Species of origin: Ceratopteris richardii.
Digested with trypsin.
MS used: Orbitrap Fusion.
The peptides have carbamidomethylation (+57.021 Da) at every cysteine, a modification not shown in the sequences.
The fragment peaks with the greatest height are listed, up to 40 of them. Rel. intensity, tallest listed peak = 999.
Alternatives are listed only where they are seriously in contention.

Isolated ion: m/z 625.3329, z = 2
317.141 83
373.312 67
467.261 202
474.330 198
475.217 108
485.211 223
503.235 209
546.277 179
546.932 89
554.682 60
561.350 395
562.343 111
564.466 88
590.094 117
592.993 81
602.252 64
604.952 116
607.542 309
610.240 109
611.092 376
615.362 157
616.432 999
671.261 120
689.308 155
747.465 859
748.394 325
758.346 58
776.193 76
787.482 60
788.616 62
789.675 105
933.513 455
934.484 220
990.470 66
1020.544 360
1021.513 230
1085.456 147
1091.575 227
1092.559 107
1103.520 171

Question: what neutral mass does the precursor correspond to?
That works out to 1248.651 Da: (m/z − 1.00728) × 2.

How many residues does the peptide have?
Residues: 11.

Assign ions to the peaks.
317.141 → b4
467.261 → y7^2
474.330 → y4
485.211 → b5-18
503.235 → b5
546.277 → y9^2
561.350 → y5
689.308 → b6
747.465 → y6
758.346 → b7-18
933.513 → y7
990.470 → b9
1020.544 → y8
1091.575 → y9
1103.520 → b10

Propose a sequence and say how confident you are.
ASASWWSTLLK
Est. probability: 99%
Other candidates: nothing close

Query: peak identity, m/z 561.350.
At m/z 561.350: y5, corresponding to the last 5 residues (STLLK), charge 1+.

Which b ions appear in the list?
b4, b5, b6, b9 and b10.